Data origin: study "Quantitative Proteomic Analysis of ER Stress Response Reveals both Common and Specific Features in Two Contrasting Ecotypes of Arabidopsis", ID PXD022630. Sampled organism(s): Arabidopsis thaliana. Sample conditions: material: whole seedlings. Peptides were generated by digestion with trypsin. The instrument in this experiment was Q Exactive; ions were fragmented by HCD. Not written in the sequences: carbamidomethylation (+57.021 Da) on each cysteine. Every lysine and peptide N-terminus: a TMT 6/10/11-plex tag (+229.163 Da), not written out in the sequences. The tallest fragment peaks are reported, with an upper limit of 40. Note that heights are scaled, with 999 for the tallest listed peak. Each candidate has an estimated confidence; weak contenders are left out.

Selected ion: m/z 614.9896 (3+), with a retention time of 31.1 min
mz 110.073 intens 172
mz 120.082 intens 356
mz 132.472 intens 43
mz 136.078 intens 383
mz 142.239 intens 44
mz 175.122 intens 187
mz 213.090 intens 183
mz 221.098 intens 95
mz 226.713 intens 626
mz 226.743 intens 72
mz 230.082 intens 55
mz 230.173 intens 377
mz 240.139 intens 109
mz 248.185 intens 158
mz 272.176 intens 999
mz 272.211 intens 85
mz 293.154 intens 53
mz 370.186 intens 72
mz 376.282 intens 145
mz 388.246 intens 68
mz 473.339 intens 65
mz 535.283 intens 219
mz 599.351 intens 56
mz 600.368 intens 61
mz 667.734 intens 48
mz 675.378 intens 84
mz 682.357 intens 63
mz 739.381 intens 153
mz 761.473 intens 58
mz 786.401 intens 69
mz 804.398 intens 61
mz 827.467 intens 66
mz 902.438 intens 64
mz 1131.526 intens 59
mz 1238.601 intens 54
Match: GTM(ox)FGYNDLIVDPR
Chance of being right: 0.99
PTMs: oxidation on M3
Molecular formula: C79[13C]4H128N19[15N]O25S
Calculated monoisotopic mass: 1841.9185 Da
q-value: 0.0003
Measured neutral mass: 1841.947 Da
Order not shown by the fragments: G1-T2, I10-D12
Annotation: 175.122 (y1), 272.176 (y2), 599.351 (y5), 827.467 (y7), 388.246 (b2), 535.283 (b3), 682.357 (b4), 739.381 (b5), 902.438 (b6), 1131.526 (b8), 370.186 (y3-NH3), 675.378 (b5-CH4SO), 213.090 (internal DP), 221.098 (internal GY), 230.082 (internal ND), 120.082 (imm F), 136.078 (imm Y), 230.173 (intact tag)